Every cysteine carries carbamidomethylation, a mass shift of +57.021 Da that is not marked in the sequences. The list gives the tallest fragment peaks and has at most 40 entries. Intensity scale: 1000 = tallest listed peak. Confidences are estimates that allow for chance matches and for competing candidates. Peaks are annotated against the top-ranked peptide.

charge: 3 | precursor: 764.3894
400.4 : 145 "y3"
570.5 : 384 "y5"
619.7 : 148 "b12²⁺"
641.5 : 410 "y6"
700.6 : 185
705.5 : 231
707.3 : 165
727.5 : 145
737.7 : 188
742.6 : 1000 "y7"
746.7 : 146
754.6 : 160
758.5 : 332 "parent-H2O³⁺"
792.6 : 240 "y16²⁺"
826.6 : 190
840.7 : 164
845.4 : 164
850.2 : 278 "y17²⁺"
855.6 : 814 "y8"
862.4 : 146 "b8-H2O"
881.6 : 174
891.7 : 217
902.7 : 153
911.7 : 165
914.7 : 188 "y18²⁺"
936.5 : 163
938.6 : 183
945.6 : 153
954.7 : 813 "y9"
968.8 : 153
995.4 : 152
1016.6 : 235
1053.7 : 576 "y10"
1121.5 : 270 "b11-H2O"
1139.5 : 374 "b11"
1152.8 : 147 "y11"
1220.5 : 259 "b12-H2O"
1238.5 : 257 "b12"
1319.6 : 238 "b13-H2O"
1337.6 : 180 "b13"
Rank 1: QGDYEDTAGSDVVVITAGIPRK (almost certain)
Modified residues: none; Molecular formula: C98H159N27O36; Calculated monoisotopic mass: 2290.1441 Da; Precursor error: +1.0 ppm; Cleavages seen: 11 of 21; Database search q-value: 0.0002; Observed mass: 2290.146 Da; Residues whose order the peaks leave open: Q1-Y4, T7-D11, G18-I19, P20-K22

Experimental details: Sample conditions: run type: fraction series; organism: Candidatus Nanohaloarchaeum antarcticus with Halorubrum lacusprofundi (enrichment co-culture); material: cells (whole cell protein extract); extract: SDS-PAGE gel slice, in-gel trypsin digest; fraction: gel slice below 52 kDa. Proteins were cut into peptides with trypsin. Analysis was carried out on Orbitrap Fusion Lumos. Low-resolution MS/MS; allow 0.5 m/z on fragment masses.